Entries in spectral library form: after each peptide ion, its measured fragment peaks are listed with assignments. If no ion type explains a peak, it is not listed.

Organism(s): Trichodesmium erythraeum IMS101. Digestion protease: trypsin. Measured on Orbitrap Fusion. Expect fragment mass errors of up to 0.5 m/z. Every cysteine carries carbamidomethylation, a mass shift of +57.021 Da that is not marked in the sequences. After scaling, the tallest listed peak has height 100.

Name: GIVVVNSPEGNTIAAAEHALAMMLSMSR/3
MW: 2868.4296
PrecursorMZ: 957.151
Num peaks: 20
171.1 41 b2
270.1 100 b3
341.2 22 a4
369.1 50 b4
440.2 18 a5
624.2 22 y11 2+
724.3 20 y6
795.3 21 y15 2+
855.4 17 y7
926.5 21 y8
988.4 19 y19 2+
1039.5 47 y9
1101.4 65 y21 2+
1110.5 22 y10
1202.0 19 y23 2+
1247.5 31 y11
1447.7 21 y13
1518.6 28 y14
1589.7 41 y15
1590.6 31 y15 M+1
Match probability: 99%

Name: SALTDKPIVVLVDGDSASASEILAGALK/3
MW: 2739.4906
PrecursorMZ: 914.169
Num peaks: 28
159.1 22 b2
260.2 23 y2
313.1 23 y3-H2O
388.2 38 y4
459.3 41 y5
470.2 21 b5-H2O
513.2 20 b10 2+
572.3 41 y6
685.4 28 y7
753.4 20 b15-H2O 2+ or y16 2+
814.4 20 y8
826.4 30 b8
901.4 53 y9
902.5 32 y9 M+1
925.5 94 b9
926.5 54 b9 M+1
972.5 28 y10
973.5 18 y10 M+1
1024.5 100 b10
1025.5 54 b10 M+1
1059.5 61 y11
1060.5 41 y11 M+1
1130.6 28 y12
1137.6 35 b11
1138.6 27 b11 M+1
1200.6 42 y13-NH3
1201.6 35 y13-NH3 M+1
1217.7 20 y13
Match probability: 99%

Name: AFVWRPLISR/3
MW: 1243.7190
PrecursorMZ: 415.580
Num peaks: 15
157.1 8 y1-H2O
158.1 9 y1-NH3
159.0 16 immonium W
175.1 24 y1
191.1 78 a2
219.2 21 b2
245.1 8 y2-NH3
262.2 9 y2
343.1 10 y8 3+
375.0 11 y3
464.3 27 y7 2+
514.2 100 y8 2+
585.3 82 y5
586.3 40 y5 M+1
587.8 20 y9 2+
Match probability: 99%